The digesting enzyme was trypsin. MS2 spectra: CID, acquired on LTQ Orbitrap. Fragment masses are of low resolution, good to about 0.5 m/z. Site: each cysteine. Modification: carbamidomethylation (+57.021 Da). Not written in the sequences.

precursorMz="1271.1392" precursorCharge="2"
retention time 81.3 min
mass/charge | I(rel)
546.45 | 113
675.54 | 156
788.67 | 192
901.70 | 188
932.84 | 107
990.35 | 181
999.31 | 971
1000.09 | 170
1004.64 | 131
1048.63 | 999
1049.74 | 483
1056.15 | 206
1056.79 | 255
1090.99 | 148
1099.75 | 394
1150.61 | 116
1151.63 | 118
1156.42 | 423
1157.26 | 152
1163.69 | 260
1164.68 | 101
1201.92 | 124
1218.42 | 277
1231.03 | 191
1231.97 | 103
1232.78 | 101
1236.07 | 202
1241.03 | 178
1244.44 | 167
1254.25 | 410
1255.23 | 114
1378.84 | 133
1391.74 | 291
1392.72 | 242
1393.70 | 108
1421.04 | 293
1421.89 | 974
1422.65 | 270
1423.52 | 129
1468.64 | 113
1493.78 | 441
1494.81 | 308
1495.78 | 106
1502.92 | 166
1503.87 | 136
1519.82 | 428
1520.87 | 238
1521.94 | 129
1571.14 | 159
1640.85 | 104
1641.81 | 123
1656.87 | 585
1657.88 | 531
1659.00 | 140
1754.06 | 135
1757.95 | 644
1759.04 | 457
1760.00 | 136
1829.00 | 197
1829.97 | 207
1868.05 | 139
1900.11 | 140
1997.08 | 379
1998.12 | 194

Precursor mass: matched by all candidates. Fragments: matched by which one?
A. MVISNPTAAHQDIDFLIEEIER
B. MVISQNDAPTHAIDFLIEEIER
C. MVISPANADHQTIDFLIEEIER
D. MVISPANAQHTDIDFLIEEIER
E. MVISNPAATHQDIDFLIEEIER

Option: E; peptide: MVISNPAATHQDIDFLIEEIER. Match counts for b and y ions: 20 for A, 13 for B, 16 for C, 18 for D and 22 for E.

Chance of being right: 99%
What each peak is: y4 = 546.45 | y5 = 675.54 | y7 = 901.70 | y17++ = 999.31 | b10-H2O = 1004.64 | y8 = 1048.63 | y8 13C = 1049.74 | y18++ = 1056.15 | y19++ = 1099.75 | b11 = 1150.61 | y20++ = 1156.42 | y9 = 1163.69 | y9 13C = 1164.68 | b13 = 1378.84 | y11 = 1391.74 | y11 13C = 1392.72 | b14 = 1493.78 | b14 13C = 1494.81 | y12 = 1519.82 | y12 13C = 1520.87 | b15 = 1640.85 | b15 13C = 1641.81 | y13 = 1656.87 | y13 13C = 1657.88 | b16 = 1754.06 | y14 = 1757.95 | y14 13C = 1759.04 | y15 = 1829.00 | y15 13C = 1829.97 | y16 = 1900.11 | y17 = 1997.08 | y17 13C = 1998.12